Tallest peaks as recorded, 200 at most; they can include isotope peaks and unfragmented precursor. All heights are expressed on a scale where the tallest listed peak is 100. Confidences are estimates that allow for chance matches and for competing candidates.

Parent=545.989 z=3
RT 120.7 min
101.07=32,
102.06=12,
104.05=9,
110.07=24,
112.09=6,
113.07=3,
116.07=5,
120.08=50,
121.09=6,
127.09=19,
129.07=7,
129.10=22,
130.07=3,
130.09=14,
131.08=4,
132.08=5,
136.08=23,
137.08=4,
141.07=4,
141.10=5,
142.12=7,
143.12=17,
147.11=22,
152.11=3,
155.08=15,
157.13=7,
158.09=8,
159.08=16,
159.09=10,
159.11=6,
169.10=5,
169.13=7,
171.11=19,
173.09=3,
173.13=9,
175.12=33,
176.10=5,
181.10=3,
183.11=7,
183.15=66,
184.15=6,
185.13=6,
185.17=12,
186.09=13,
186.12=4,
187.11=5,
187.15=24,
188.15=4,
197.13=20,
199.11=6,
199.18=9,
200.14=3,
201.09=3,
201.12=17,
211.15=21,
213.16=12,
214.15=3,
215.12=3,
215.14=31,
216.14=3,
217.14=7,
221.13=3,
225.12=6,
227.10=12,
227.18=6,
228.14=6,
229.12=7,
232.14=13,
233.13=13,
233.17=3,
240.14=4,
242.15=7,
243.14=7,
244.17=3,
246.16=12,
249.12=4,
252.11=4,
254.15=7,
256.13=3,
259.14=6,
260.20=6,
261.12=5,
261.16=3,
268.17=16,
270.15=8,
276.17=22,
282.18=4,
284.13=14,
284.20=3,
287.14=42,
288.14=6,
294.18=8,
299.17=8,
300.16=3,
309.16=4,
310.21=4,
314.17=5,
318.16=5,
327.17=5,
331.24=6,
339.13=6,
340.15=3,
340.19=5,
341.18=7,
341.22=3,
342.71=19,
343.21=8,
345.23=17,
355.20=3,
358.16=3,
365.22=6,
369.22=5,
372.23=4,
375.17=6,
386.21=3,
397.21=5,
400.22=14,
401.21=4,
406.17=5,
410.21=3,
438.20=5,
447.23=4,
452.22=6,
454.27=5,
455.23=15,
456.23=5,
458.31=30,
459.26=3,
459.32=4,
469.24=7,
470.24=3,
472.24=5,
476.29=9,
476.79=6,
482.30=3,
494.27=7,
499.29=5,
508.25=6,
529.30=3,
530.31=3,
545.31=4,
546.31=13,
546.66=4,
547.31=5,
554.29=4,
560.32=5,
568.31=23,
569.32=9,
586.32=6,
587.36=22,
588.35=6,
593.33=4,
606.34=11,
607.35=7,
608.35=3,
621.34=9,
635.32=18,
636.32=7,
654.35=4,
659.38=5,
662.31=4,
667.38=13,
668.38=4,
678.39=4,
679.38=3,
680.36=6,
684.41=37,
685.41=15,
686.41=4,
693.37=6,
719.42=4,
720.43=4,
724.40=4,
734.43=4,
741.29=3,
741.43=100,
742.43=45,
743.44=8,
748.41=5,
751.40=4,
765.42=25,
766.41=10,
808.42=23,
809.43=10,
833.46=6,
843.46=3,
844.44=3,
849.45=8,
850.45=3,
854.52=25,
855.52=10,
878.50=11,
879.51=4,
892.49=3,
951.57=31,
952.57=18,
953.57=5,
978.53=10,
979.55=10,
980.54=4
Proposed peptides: {"TGQIVSVPIGPELLGR": 0.99}
Modified residues: none | Molecular formula: C73H126N20O22 | Explained intensity: 40% | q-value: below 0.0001 | From protein: ATP synthase subunit alpha (ATP1, A0A1D8PDC4) | Protein positions: 129-144 | Species: Candida albicans
Explained peaks:
y1: 175.12
y2: 232.14
y3: 345.23
y4: 458.31
y5: 587.36
y5++: 294.18
y6: 684.41
y6++: 342.71
y7: 741.43
y8: 854.52
y9: 951.57
y9++: 476.29
b2: 159.08
b3: 287.14
b4: 400.22
b5: 499.29
b6: 586.32
y1-NH3: 158.09
y2-NH3: 215.12
y7-NH3: 724.40
b2-H2O: 141.07
b6-H2O: 568.31
b7-H2O: 667.38
b8-NH3: 765.42
b9-NH3: 878.50
a2: 131.08
a3: 259.14
a4: 372.23
int PIG: 268.17
int GPE: 284.13
int LLG: 284.20
int GQI: 299.17
int VPI: 310.21
int PEL: 340.19
int QIV: 341.22
int PIGP: 365.22
int IGPE: 397.21
int PIGPE: 494.27
int PIGPEL: 607.35
imm. Q: 101.07
imm. E: 102.06
imm. R-NH3: 112.09
b3 M+1: 288.14
y4 M+1: 459.32
y9++ M+1: 476.79
y5 M+1: 588.35
int PIGPEL M+1: 608.35
b7-H2O M+1: 668.38
y6 M+1: 685.41
y6 M+2: 686.41
y7 M+1: 742.43
y7 M+2: 743.44
y8 M+1: 855.52
b9-NH3 M+1: 879.51
y9 M+1: 952.57
y9 M+2: 953.57

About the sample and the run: Sample species: Candida albicans. Recorded for this sample: material: isolated mitochondria; extract: FASP trypsin digest. Digested with trypsin. For these measurements the instrument was LTQ Orbitrap Elite and fragmentation was done by HCD.